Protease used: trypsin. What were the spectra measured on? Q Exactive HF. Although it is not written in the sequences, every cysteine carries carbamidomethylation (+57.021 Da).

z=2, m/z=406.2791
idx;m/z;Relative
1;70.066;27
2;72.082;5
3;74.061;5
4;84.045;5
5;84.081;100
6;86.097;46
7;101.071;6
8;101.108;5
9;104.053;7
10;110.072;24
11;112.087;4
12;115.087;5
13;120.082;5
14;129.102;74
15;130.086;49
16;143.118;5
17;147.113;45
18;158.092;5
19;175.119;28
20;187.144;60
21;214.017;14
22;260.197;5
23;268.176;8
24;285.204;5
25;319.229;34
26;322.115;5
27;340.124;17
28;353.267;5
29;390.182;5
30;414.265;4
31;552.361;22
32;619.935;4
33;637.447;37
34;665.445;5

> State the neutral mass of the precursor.
It comes to 810.544 Da, via (m/z − 1.00728) × 2.

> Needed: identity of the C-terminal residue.
K (lysine).

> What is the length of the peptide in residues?
The peptide has 7 residues.

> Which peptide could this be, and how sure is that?
KRIPGLK
Reliability: 95%

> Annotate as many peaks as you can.
y1 147.113
y2 260.197
b2 285.204
b5 552.361
b6 665.445
y1-H2O 129.102
y1-NH3 130.086
b2-NH3 268.176
a1 101.108
a6 637.447
P immonium 70.066
K-NH3 immonium 84.081
L/I immonium 86.097
R-NH3 immonium 112.087

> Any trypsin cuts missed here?
The sequence shows 2: after K1 and R2.

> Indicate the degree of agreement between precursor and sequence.
Error in ppm: -0.4 (calculated m/z 406.2793).

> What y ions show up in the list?
y1 and y2.

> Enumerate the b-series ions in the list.
b2, b5 and b6.